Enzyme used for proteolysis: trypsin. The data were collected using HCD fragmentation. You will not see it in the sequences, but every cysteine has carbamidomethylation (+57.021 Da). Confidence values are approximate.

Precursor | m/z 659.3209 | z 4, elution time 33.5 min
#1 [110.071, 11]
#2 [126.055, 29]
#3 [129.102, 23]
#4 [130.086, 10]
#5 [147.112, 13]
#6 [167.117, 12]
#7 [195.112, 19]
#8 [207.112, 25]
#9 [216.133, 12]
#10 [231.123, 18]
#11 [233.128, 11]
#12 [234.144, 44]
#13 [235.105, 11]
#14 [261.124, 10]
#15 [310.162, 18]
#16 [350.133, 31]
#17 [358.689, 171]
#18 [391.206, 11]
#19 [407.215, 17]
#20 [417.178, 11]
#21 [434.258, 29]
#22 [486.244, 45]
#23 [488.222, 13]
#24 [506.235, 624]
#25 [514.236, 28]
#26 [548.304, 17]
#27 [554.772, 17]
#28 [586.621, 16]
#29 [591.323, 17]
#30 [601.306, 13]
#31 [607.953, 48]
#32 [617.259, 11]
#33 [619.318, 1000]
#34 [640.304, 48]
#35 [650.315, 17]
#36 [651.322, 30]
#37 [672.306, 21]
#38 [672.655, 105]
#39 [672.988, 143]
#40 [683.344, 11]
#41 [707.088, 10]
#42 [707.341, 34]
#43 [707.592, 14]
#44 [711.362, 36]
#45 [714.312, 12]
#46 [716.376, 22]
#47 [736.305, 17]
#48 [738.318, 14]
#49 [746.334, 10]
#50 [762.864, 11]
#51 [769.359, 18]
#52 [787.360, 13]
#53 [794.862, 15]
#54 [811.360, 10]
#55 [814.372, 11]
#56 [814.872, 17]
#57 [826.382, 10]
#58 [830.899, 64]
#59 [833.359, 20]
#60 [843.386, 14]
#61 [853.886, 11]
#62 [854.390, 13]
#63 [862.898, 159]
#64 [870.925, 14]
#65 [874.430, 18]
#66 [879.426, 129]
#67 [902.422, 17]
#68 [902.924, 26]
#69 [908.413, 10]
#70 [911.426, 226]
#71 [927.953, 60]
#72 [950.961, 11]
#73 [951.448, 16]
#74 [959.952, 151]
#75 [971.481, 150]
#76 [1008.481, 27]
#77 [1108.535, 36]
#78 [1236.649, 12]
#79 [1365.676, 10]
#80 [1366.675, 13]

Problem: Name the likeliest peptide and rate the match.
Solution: {"RSFDIPPPPM[+15.9949]DEKHPYYNSISK": "99%"}

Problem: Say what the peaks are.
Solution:
immonium H: 110.071
y1-18: 129.102
y1-17: 130.086
y1: 147.112
PP-28 internal: 167.117
PP internal: 195.112
SF-28 internal: 207.112
y2-18: 216.133
PY-28 internal: 233.128
y2: 234.144
SF internal: 235.105
PY internal: 261.124
b5^2+: 310.162
SFD internal: 350.133
b6^2+: 358.689
b3: 391.206
b7^2+: 407.215
y4: 434.258
y8^2+: 486.244
b4-18: 488.222
b4: 506.235
y5: 548.304
y9^2+: 554.772
a5: 591.323
b5-18: 601.306
y15^3+: 607.953
PM[+15.9949]DEK internal: 617.259
b5: 619.318
y16^3+: 640.304
y17^3+: 672.655
y17^3+ iso1: 672.988
y11^2+: 683.344
y6: 711.362
PPM[+15.9949]DEK internal: 714.312
b6: 716.376
y13^2+: 814.372
y13^2+ iso1: 814.872
y14-64^2+: 830.899
y14-18^2+: 853.886
y14-17^2+: 854.390
y14^2+: 862.898
y7: 874.430
y15-64^2+: 879.426
y15-18^2+: 902.422
y15-18^2+ iso1: 902.924
y15^2+: 911.426
y16-64^2+: 927.953
y16^2+: 959.952
y8: 971.481
y17^2+: 1008.481
y9: 1108.535
y11: 1365.676
y11 iso1: 1366.675